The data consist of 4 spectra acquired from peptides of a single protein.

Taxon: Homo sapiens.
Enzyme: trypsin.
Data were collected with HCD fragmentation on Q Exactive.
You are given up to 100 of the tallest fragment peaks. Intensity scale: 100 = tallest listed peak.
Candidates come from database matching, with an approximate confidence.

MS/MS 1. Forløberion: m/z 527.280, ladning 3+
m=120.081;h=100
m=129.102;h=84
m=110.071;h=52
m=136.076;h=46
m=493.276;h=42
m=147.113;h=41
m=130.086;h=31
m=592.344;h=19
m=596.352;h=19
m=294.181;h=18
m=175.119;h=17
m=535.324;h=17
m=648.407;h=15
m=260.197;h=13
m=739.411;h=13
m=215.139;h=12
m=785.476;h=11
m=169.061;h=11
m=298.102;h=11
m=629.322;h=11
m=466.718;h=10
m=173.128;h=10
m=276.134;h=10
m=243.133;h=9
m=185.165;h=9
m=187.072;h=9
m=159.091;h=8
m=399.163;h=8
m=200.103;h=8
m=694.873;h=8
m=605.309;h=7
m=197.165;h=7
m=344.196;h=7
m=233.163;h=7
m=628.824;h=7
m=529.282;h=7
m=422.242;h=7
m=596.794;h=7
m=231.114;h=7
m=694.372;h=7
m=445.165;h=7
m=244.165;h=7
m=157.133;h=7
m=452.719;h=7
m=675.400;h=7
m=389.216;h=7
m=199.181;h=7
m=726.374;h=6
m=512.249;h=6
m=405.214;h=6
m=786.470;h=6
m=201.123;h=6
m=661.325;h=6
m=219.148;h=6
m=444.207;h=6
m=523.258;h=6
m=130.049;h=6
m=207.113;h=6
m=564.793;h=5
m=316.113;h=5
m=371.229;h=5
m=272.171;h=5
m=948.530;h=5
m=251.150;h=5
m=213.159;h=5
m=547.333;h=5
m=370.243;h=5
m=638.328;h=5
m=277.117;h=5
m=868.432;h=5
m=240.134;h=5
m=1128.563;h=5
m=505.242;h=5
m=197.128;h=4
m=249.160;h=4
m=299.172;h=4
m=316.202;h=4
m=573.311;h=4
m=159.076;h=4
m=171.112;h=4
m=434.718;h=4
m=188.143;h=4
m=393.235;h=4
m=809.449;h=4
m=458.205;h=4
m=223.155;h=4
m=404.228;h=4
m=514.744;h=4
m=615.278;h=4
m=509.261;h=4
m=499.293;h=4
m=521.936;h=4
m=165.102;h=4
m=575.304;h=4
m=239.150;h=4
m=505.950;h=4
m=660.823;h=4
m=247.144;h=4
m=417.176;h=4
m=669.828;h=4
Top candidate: KLENM(+15.99)YHLFQLK - 99%
Fragment matches: 110.07: H immonium | 120.08: F immonium | 129.10: y1-H2O | 130.09: y1-NH3 | 136.08: Y immonium | 147.11: y1 | 260.20: y2 | 370.24: y3-H2O | 371.23: b3 | 389.22: int(LFQ) | 393.24: y6++ | 458.21: b7-NH3++ | 466.72: b7++ | 505.95: prec-CH4SO+++ | 514.74: b8-NH3++ | 523.26: b8++ | 535.32: y4 | 573.31: y9-CH4SO++ | 596.79: b9++ | 605.31: y9++ | 615.28: b5-NH3 | 648.41: y5 | 660.82: b10++ | 661.33: b10++ isotope | 669.83: y10++ | 694.37: y11-CH4SO++ | 694.87: y11-CH4SO++ isotope | 726.37: y11++ | 868.43: b7-CH4SO | 948.53: y7

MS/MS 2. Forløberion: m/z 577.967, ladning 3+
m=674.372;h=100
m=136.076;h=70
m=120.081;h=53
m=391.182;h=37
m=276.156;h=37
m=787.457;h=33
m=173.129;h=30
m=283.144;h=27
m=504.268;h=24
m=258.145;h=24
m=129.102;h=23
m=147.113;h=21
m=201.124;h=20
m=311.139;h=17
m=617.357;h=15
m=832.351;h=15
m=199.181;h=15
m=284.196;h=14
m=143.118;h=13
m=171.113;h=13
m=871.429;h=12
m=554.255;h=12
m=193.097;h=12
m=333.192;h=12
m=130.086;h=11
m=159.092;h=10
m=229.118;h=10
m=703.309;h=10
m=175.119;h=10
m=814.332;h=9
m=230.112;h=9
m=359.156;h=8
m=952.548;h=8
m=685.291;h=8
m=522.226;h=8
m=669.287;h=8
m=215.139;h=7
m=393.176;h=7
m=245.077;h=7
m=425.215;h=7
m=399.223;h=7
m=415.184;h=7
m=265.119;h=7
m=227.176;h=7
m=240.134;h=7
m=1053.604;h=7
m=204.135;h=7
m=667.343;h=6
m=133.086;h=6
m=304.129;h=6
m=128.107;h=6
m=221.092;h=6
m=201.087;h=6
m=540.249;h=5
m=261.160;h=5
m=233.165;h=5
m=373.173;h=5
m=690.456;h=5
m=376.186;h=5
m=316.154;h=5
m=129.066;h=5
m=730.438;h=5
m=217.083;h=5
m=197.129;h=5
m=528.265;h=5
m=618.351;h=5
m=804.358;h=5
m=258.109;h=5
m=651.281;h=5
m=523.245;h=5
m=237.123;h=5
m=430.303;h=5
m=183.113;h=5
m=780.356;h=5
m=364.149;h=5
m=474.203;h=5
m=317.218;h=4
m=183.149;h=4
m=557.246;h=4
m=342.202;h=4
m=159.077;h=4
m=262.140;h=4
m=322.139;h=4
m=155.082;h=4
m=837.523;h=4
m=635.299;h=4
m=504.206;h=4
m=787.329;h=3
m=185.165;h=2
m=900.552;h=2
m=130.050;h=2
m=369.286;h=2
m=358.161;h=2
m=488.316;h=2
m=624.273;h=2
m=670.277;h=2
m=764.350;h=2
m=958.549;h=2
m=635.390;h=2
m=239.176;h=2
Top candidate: YFYTGAEILGLIDEK - 99%
Fragment matches: 120.08: F immonium | 129.07: int(GA) | 129.10: y1-H2O | 130.09: y1-NH3 | 136.08: Y immonium | 143.12: int(LG-CO) | 147.11: y1 | 159.08: int(TG) | 171.11: int(LG) | 199.18: int(IL-CO) | 201.09: int(AE) | 201.12: int(ID-CO) | 217.08: int(DE-CO) | 227.18: int(IL) | 229.12: int(ID) | 230.11: int(TGA) | 237.12: int(YT-CO) | 245.08: int(DE) | 258.11: int(GAE) | 258.15: y2-H2O | 265.12: int(YT) | 276.16: y2 | 283.14: a2 | 284.20: int(ILG) | 304.13: int(YTG-H2O) | 311.14: b2 | 322.14: int(YTG) | 342.20: int(LID) | 358.16: int(IDE) | 359.16: int(TGAE) | 373.17: y3-H2O | 391.18: y3 | 393.18: int(YTGA) | 399.22: int(GLID) | 474.20: b3 | 504.27: y4 | 617.36: y5 | 674.37: y6 | 703.31: b6 | 787.46: y7 | 804.36: a7 | 832.35: b7
Likely interfering peptide: GPIVESYIGFIESYR/3 at m/z 577.30, with 155.08: b2 | 175.12: y1 | 425.22: y3 | 554.26: y4 | 667.34: y5 | 871.43: y7

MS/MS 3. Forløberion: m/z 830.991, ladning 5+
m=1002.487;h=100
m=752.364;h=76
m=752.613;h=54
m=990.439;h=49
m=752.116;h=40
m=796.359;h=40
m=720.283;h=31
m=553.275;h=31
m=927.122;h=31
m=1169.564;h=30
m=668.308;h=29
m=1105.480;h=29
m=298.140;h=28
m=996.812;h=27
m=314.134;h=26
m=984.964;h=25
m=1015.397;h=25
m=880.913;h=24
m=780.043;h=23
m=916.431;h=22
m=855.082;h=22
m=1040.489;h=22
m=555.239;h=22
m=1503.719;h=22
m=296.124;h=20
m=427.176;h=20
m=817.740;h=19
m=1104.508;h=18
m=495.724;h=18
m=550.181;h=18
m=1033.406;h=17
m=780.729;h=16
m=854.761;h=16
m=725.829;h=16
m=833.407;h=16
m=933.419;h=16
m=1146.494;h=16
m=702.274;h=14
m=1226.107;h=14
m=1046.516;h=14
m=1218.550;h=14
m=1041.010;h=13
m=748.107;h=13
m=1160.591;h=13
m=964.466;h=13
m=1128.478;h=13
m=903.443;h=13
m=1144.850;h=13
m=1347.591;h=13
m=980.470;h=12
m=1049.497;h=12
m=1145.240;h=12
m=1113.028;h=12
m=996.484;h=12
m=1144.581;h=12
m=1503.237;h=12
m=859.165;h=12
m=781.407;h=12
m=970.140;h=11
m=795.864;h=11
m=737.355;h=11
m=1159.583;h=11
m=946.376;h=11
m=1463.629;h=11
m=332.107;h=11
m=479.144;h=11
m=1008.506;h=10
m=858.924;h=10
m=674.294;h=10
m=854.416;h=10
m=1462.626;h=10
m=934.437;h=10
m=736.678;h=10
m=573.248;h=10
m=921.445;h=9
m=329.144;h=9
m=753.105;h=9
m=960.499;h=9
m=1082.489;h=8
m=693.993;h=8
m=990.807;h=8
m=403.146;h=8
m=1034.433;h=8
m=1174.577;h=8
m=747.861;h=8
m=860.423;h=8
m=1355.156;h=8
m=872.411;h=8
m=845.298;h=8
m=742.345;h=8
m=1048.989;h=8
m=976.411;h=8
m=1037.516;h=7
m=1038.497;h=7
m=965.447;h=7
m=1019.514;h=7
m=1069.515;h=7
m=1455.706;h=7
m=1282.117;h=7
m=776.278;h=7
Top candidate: AVASEDM(+15.99)PESLPEAEQLLQQHAGIKDEIDGHQDSYQR - 99%
Fragment matches: 296.12: int(PES-H2O) | 298.14: int(PEA) | 314.13: int(PES) | 329.14: int(AEQ) | 332.11: int(SED) | 403.15: int(ASED) | 479.14: int(SEDM(+15.99)) | 495.72: y8++ | 553.28: y4 | 555.24: b6-H2O | 573.25: b6 | 668.31: y5 | 674.29: y11++ | 702.27: b7-H2O | 720.28: b7 | 742.35: y19+++ | 780.04: y20+++ | 795.86: y13++ | 796.36: y6 | 817.74: y21+++ | 860.42: y22+++ | 872.41: y15-NH3++ | 880.91: y15++ | 903.44: y23+++ | 916.43: y16++ | 927.12: y24+++ | 933.42: y7 | 946.38: b9 | 970.14: y25+++ | 984.96: y17++ | 990.44: y8 | 1002.49: y26+++ | 1015.40: b10-H2O | 1033.41: b10 | 1040.49: y18-NH3++ | 1048.99: y18++ | 1049.50: y18++ isotope | 1104.51: y19-NH3++ | 1105.48: y9 | 1113.03: y19++ | 1128.48: b11-H2O | 1146.49: b11 | 1169.56: y20++ | 1218.55: y10 | 1226.11: y21++ | 1347.59: y11 | 1462.63: y12 | 1463.63: y12 isotope | 1503.24: y26++

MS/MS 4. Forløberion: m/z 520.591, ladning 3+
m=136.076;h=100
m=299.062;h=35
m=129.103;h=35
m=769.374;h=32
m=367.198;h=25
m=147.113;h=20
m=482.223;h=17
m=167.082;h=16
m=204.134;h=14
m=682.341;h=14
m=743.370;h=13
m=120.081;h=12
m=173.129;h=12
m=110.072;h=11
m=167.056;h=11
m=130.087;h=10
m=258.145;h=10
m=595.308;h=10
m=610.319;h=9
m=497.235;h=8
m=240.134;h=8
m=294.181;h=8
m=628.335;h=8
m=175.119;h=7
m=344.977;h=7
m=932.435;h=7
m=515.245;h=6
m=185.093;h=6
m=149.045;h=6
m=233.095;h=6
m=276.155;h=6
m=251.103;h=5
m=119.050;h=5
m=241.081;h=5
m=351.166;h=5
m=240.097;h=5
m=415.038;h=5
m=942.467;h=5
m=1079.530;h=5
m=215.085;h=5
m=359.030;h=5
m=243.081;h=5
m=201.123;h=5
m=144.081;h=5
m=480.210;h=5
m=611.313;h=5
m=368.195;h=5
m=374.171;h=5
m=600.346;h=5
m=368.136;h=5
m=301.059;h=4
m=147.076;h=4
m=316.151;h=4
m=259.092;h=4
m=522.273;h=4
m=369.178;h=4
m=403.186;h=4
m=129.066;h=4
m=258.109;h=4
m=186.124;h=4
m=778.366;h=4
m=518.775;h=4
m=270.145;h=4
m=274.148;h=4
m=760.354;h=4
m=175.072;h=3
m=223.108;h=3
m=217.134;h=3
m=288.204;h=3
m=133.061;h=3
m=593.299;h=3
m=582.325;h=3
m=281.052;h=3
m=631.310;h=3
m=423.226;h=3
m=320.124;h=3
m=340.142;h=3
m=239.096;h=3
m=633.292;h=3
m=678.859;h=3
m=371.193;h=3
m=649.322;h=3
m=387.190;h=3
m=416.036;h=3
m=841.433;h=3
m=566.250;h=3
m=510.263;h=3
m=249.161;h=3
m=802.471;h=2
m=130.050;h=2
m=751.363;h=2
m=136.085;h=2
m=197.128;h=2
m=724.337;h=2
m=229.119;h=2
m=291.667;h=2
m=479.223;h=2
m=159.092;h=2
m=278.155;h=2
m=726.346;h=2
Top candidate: EKEQIYSSLDYGK - 99%
Fragment matches: 129.10: y1-H2O | 130.09: y1-NH3 | 136.08: Y immonium | 147.08: int(SS-CO) | 147.11: y1 | 173.13: int(SL-CO) | 175.07: int(SS) | 185.09: b3-H2O++ | 186.12: y2-H2O | 201.12: int(SL) | 204.13: y2 | 223.11: int(YS-CO) | 229.12: int(LD) | 233.10: int(YS-H2O) | 240.10: int(EQ-H2O) | 240.13: b2-H2O | 251.10: int(YS) | 258.11: int(EQ) | 258.15: b2 | 316.15: int(SLD) | 367.20: y3 | 369.18: b3-H2O | 371.19: int(EQI) | 387.19: b3 | 403.19: int(SSLD) | 482.22: y4 | 497.24: b4-H2O | 515.25: b4 | 595.31: y5 | 610.32: b5-H2O | 628.34: b5 | 682.34: y6 | 751.36: y7-H2O | 769.37: y7 | 932.44: y8

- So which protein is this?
  Spectrin beta chain, erythrocytic (SPTB, P11277).